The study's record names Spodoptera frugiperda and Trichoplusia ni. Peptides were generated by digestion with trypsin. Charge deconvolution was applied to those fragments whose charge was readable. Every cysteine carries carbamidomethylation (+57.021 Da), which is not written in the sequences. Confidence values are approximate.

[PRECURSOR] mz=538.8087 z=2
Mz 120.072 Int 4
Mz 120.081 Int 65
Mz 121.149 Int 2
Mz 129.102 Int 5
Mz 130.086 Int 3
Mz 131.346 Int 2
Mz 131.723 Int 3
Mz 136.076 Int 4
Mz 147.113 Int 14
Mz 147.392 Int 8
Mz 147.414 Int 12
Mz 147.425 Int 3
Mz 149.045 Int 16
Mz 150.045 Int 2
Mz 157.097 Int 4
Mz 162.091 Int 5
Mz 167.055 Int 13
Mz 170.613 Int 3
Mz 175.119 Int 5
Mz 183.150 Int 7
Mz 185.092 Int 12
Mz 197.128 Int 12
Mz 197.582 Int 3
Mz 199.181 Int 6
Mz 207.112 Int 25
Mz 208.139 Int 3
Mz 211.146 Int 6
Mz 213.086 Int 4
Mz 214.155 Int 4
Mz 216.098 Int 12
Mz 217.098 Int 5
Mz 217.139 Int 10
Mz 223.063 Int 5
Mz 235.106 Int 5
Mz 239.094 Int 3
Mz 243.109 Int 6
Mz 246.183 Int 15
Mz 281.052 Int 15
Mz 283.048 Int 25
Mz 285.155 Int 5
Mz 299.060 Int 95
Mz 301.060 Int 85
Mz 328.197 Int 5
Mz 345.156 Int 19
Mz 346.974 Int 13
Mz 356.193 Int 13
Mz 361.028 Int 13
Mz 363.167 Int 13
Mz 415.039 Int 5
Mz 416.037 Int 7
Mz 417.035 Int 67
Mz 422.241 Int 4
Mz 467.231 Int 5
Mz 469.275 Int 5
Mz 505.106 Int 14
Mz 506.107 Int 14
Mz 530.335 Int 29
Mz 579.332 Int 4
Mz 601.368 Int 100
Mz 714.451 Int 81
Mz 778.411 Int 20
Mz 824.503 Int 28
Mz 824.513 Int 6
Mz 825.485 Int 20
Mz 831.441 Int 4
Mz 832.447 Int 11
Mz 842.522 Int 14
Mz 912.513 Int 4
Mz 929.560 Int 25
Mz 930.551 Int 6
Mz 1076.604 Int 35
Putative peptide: FSQIAGNIVK (confident, 99%)
Elemental formula: C49H81N13O14
Calculated mass: 1075.6026 Da
Precursor mass error: +0.2 ppm
Intensity explained: 42%
Bond coverage: 7 of 9
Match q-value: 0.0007
Measured neutral mass: 1075.603 Da
Order not fixed by the main ion series: G6-I8
What each peak is: imm F (120.081), y1-H2O (129.102), y1-NH3 (130.086), y1 (147.113), a2 (207.112), b2-H2O (217.098), b2 (235.106), int. AGN (243.109), y2 (246.183), int. GNI (285.155), b3-H2O (345.156), int. IAGN (356.193), b3 (363.167), y5 (530.335), y6 (601.368), y7 (714.451), y8-NH3 (825.485), b8 (831.441), y8 (842.522), y9-NH3 (912.513), y9 (929.560)